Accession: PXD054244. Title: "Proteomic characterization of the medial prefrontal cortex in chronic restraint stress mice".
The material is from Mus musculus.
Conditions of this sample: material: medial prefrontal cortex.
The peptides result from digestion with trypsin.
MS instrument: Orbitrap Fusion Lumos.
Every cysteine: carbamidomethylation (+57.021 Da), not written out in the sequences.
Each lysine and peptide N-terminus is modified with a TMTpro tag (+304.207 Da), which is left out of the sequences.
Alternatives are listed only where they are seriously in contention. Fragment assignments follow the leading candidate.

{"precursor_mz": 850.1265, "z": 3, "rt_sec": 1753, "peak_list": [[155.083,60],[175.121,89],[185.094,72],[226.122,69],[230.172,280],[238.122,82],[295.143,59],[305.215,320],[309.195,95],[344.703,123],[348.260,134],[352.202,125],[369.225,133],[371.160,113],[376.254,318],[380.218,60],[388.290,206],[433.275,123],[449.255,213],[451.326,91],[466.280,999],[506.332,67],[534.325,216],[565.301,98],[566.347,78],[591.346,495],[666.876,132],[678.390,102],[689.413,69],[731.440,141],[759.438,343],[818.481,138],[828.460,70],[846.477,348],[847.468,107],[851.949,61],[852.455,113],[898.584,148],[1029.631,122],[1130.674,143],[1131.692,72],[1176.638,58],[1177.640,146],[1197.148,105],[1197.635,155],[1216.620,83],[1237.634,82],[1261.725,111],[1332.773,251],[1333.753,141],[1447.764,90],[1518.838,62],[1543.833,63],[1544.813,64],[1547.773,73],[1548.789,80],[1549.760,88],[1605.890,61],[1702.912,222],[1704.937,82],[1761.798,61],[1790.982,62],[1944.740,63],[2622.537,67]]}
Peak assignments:
155.083 → int GP
175.121 → y1
185.094 → int SP
226.122 → int GPA
305.215 → whole tag
348.260 → a1
352.202 → y3-NH3
369.225 → y3
371.160 → int PSAD
376.254 → b1
433.275 → b2
449.255 → y4-NH3
466.280 → y4
506.332 → a3
534.325 → b3
591.346 → b4
666.876 → y9^2+
731.440 → a6
759.438 → b6
828.460 → b7-H2O
846.477 → b7
851.949 → y13^2+
852.455 → y13^2+ 13C
898.584 → y5
1029.631 → y6
1130.674 → y7
1216.620 → b11
1261.725 → y8
1332.773 → y9
1447.764 → y10
1518.838 → y11
1702.912 → y13
Leading candidate: AGTGPASPSADAMTMKPPPR - almost certain
Mods: only the fixed ones | Chemical formula: C97[13C]14H184N26[15N]4O33S2 | Theoretical neutral mass: 2547.3435 Da | Explained intensity: 66% | Bond coverage: 16 of 19 | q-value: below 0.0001 | Source protein: Contactin-2 (Cntn2, Q61330) | Location: 896-915 | Taxon: Mus musculus | Order not fixed by the main ion series: P5-A6, P8-S9